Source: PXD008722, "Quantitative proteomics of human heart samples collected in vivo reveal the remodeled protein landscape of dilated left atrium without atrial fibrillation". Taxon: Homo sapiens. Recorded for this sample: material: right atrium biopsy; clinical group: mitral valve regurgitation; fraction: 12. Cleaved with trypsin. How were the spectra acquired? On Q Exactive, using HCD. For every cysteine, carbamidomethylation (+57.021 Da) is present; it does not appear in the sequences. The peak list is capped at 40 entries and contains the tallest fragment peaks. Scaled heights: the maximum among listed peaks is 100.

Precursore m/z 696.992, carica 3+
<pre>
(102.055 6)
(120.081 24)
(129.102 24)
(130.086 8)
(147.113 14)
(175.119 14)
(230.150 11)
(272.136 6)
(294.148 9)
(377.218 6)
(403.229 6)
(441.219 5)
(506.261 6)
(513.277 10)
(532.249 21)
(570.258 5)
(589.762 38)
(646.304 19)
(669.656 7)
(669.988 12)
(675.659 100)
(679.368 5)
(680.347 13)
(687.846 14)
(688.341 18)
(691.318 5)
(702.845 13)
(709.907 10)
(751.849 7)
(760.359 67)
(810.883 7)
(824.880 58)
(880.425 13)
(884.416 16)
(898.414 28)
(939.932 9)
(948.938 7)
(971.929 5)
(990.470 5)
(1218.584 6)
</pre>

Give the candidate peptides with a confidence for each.
RDRTQQYDDLIDEFM[Oxidation]K, 0.99

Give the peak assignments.
precursor-CH4SO+++ (675.659), b12++ (760.359), b13++ (824.880), b9++ (589.762), b14++ (898.414), imm(F) (120.081), y1-H2O (129.102), b8++ (532.249), b10++ (646.304), y1 (147.113), b11++ (702.845), y2-CH4SO (230.150), y2 (294.148), y1-NH3 (130.086), b12-NH3++ (751.849), imm(E) (102.055), y3-CH4SO (377.218), y4-CH4SO (506.261), b2 (272.136), y4 (570.258), b15++ (971.929), precursor-NH3+++ (691.318), y3 (441.219)

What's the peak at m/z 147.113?
What appears at m/z 147.113 is y1, namely the last residue (K), charge 1+.

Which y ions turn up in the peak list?
y1, y2, y3 and y4.

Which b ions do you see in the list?
b2, b8, b9, b10, b11, b12, b13, b14 and b15.